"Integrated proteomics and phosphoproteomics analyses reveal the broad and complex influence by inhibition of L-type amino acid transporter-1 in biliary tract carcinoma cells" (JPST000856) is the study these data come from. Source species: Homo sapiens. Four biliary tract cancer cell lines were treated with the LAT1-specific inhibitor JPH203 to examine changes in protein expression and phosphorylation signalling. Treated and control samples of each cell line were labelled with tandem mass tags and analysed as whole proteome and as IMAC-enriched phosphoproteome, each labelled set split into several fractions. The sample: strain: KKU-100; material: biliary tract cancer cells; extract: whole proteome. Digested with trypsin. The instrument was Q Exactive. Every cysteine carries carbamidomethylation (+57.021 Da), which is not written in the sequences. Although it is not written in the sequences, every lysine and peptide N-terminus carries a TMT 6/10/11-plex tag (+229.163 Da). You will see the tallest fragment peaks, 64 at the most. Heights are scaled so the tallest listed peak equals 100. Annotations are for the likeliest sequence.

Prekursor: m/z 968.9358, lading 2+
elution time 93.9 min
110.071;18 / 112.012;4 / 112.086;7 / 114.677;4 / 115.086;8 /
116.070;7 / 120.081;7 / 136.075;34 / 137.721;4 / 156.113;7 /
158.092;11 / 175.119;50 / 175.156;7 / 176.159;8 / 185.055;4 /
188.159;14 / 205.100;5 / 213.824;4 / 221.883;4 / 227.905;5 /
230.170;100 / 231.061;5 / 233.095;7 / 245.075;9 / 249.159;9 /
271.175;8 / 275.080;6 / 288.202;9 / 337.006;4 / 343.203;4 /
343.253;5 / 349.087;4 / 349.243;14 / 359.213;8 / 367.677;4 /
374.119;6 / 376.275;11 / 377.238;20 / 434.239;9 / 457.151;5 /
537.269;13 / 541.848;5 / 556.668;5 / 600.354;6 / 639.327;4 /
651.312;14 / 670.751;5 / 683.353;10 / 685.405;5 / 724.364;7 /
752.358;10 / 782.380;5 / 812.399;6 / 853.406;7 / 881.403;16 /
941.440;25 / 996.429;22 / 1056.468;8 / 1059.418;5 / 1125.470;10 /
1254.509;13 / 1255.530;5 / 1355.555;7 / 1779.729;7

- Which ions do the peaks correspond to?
  y1: 175.119
y2: 288.202
y5: 683.353
y6: 812.399
y7: 941.440
y8: 1056.468
b1: 377.238
b2: 537.269
b3: 651.312
b4: 752.358
b5: 881.403
b6: 996.429
b7: 1125.470
b8: 1254.509
b9: 1355.555
y1-NH3: 158.092
y2-NH3: 271.175
y3-NH3: 434.239
a1: 349.243
a4: 724.364
a5: 853.406
int TM-CO: 205.100
int TM: 233.095
int ED: 245.075
int CN: 275.080
int EDE: 374.119
Imm-R-NH3: 112.086
Imm-F: 120.081
Imm-Y: 136.075
cleaved tag: 230.170

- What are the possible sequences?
  FCNTEDEETMYLR (prob. 0.99)

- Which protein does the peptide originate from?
  STING ER exit protein (STEEP1, Q9H5V9), residues 68 to 80.

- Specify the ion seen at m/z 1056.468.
  The ion at m/z 1056.468 is y8, corresponding to the last 8 residues (DEETMYLR), charge 1+.

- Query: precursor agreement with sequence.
  The error is +1.3 ppm, given a calculated m/z of 968.9346.